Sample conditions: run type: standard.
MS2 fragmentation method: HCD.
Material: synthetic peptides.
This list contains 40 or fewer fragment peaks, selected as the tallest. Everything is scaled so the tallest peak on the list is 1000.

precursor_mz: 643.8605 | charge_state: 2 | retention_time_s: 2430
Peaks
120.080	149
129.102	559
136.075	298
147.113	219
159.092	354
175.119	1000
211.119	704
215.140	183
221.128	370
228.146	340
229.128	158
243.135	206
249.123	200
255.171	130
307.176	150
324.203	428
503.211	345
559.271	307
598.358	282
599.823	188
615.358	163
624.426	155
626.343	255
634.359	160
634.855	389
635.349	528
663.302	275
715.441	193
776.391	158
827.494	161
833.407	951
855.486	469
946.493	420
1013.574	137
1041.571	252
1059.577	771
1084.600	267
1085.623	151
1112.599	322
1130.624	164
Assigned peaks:
175.12 → y1+
663.30 → y5+
776.39 → y6+
833.41 → y7+
946.49 → y8+
1059.58 → y9+
228.15 → b2+
624.43 → b6+
855.49 → b8+
1041.57 → b9+
1112.60 → b10+
229.13 → y2-NH3+
599.82 → y10-NH3++
211.12 → b2-NH3+
324.20 → b3-NH3+
827.49 → a8+
1013.57 → a9+
634.86 → precursor-H2O++
635.35 → precursor-NH3++
159.09 → W immonium
Top hit: ARLLGLC[Carbamidomethyl]AWAR
ID confidence: 99%
Modifications: carbamidomethylation on C7
Chemical formula: C57H95N19O13S
Calculated monoisotopic mass: 1285.7077 Da
Backbone bonds with an ion: 8 of 10
Order not shown by the fragments: A1-R2, C7-A8